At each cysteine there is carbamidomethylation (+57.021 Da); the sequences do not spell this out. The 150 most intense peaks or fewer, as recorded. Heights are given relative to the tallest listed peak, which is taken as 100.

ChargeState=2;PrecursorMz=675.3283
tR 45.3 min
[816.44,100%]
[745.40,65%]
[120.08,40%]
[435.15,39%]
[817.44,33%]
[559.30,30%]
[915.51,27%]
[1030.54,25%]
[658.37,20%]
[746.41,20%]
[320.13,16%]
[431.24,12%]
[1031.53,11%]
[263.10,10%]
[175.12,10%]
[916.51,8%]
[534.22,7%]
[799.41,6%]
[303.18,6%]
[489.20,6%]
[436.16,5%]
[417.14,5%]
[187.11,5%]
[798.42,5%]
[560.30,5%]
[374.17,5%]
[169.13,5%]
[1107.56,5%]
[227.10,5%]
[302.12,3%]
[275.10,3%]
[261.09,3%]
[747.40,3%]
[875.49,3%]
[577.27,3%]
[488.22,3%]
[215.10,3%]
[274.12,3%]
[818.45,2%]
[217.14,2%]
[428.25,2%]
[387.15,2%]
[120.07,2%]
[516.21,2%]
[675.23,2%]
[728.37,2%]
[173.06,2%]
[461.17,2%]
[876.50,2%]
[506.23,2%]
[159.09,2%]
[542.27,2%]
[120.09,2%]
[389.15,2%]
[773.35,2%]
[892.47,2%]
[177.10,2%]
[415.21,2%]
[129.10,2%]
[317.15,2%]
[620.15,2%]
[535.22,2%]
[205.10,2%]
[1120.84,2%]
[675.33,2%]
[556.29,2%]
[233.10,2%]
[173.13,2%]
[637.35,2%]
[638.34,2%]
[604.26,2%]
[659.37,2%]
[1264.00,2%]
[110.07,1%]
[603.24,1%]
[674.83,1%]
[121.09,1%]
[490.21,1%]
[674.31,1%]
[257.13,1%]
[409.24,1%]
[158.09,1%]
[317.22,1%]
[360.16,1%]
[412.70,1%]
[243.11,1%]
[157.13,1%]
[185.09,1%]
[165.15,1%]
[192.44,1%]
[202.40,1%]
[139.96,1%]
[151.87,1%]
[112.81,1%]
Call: DGFDVASVQQQR
How sure: near certain, 99%
Modified residues: none | Monoisotopic mass: 1348.6371 Da | Share of listed intensity explained: 82% | Bond coverage: 10 of 11 | Protein: Perilipin-3 (PLIN3, O60664) | Position in protein: 219-230 | Taxon: Homo sapiens
Peak annotations: 175.12 (y1) | 303.18 (y2) | 431.24 (y3) | 559.30 (y4) | 658.37 (y5) | 745.40 (y6) | 816.44 (y7) | 915.51 (y8) | 1030.54 (y9) | 173.06 (b2) | 320.13 (b3) | 435.15 (b4) | 534.22 (b5) | 158.09 (y1-NH3) | 542.27 (y4-NH3) | 728.37 (y6-NH3) | 798.42 (y7-H2O) | 799.41 (y7-NH3) | 302.12 (b3-H2O) | 417.14 (b4-H2O) | 516.21 (b5-H2O) | 773.35 (b8-H2O) | 506.23 (a5) | 675.33 (parent^2) | 177.10 (GF-CO internal) | 187.11 (SV internal) | 205.10 (GF internal) | 215.10 (DV internal) | 257.13 (QQ internal) | 263.10 (FD internal) | 120.08 (imm. F) | 121.09 (imm. F+i) | 436.16 (b4+i) | 535.22 (b5+i) | 560.30 (y4+i) | 659.37 (y5+i) | 746.41 (y6+i) | 747.40 (y6+2i) | 817.44 (y7+i) | 818.45 (y7+2i) | 916.51 (y8+i)

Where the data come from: Taxonomy: Homo sapiens. Frag. method: HCD.